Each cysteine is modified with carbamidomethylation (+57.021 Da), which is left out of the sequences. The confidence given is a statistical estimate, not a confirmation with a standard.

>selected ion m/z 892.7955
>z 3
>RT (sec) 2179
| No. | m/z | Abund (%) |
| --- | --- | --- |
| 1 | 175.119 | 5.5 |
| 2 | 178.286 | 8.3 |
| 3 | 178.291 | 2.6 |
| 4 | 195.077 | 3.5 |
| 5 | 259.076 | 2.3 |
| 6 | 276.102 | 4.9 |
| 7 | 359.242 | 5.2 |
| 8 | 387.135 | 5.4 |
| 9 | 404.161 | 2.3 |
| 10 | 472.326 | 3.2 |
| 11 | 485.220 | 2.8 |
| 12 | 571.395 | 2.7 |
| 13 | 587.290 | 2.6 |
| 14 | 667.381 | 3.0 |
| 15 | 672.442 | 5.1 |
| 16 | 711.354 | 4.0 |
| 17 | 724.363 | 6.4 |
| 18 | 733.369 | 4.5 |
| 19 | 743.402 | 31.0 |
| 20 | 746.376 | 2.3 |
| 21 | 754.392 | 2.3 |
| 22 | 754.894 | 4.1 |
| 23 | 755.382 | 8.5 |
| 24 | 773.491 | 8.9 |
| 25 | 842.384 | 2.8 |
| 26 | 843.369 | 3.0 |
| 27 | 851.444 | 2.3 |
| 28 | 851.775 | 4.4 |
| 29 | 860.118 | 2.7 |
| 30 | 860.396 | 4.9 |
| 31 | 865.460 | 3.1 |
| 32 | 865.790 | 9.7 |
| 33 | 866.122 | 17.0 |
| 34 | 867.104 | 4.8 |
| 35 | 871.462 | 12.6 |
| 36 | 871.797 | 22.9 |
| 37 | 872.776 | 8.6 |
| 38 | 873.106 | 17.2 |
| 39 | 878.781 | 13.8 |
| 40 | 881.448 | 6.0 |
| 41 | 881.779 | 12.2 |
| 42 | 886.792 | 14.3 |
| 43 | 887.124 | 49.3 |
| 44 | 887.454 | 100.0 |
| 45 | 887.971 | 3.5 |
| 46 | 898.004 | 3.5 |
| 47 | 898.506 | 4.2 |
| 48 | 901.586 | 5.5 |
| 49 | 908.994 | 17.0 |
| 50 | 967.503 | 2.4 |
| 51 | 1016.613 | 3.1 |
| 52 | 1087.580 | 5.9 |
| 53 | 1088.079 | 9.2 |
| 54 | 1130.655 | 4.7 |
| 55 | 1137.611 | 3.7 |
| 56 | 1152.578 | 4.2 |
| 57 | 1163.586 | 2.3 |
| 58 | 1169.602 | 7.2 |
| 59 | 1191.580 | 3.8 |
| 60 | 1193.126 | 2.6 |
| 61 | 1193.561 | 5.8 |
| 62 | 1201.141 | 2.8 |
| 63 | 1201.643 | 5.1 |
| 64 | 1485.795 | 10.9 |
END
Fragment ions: 175.119 is y1 | 259.076 is b2-NH3 | 276.102 is b2 | 359.242 is y3 | 387.135 is b3-NH3 | 404.161 is b3 | 472.326 is y4 | 485.220 is b4-H2O | 571.395 is y5 | 587.290 is b11-H2O^2+ | 672.442 is y6 | 743.402 is y13^2+ | 773.491 is y7 | 871.462 is precursor-CH4SO^3+ | 871.797 is precursor-CH4SO^3+ M+1 | 886.792 is precursor-H2O^3+ | 887.124 is precursor-NH3^3+ | 887.454 is precursor-NH3^3+ M+1 | 898.004 is y16^2+ | 898.506 is y16^2+ M+1 | 901.586 is y8 | 1016.613 is y9 | 1087.580 is y20^2+ | 1088.079 is y20^2+ M+1 | 1130.655 is y10 | 1163.586 is a11 | 1191.580 is b11 | 1201.141 is y22^2+ | 1201.643 is y22^2+ M+1 | 1485.795 is y13
Top hit: QM[Oxidation]QVGGKDPLVPEENDKTTVIALR, carrying a sodium ion in place of a proton (+21.982 Da) at an undetermined site (90%)
Neutral mass: 2675.365 Da

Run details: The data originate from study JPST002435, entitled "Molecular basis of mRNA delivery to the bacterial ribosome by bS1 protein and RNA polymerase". Sample species: Escherichia coli. Conditions of this sample: fraction: peptide SEC fraction 7. Enzyme: trypsin. Acquired on Orbitrap Fusion Lumos with HCD.